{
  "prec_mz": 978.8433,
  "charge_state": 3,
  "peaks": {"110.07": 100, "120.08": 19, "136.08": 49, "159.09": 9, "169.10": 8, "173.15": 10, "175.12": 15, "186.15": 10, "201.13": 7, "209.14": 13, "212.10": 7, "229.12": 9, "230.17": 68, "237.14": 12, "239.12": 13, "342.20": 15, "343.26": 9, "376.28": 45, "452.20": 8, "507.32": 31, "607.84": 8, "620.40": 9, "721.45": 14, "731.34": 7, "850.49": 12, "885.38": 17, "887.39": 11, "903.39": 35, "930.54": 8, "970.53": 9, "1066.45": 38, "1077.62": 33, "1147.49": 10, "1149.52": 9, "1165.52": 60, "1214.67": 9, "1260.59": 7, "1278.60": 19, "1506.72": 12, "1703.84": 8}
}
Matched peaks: {"y1 +K[+229.1629]": 376.28, "y2 +M": 507.32, "y3 +I": 620.40, "y4 +T": 721.45, "y5 +E": 850.49, "y8 +VGA": 1077.62, "y9++ +H": 607.84, "b5": 731.34, "b7 +GD": 903.39, "b8 +Y": 1066.45, "b9 +V": 1165.52, "b10 +L": 1278.60, "b12 +LD": 1506.72, "b7-H2O": 885.38, "b10-H2O": 1260.59, "int. LD-CO": 201.13, "int. HV-CO": 209.14, "int. LD": 229.12, "int. HV": 237.14, "int. TH": 239.12, "int. LLD": 342.20, "imm H": 110.07, "imm Y": 136.08, "whole tag": 230.17}
Putative IDs: {"[+229.1629]-GC[+57.0215]GP[+15.9949]NGDYVLLDLTHVGAETIMK[+229.1629]": "98%"}
Modifications: a TMT 6/10/11-plex tag on the N-terminus, carbamidomethylation on C2, oxidation on P4 and a TMT 6/10/11-plex tag on K23; Molecular formula: C122[13C]8H210N30[15N]2O40S2; Precursor error: +1.6 ppm; Bonds covered: 13 of 22; Protein's organism: Cupriavidus necator; Stretches of unproven order: G1-N5, G6-D7, L11-D12, L13-T14, V16-A18

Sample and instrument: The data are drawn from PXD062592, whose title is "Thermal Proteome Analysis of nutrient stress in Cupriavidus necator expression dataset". The biological source of the sample is Cupriavidus necator H16. The sample: strain: H16; material: cells. Digestion of the proteins employed trypsin. For these measurements the instrument was Q Exactive. The software merged each recognised isotope cluster into one peak at charge 1.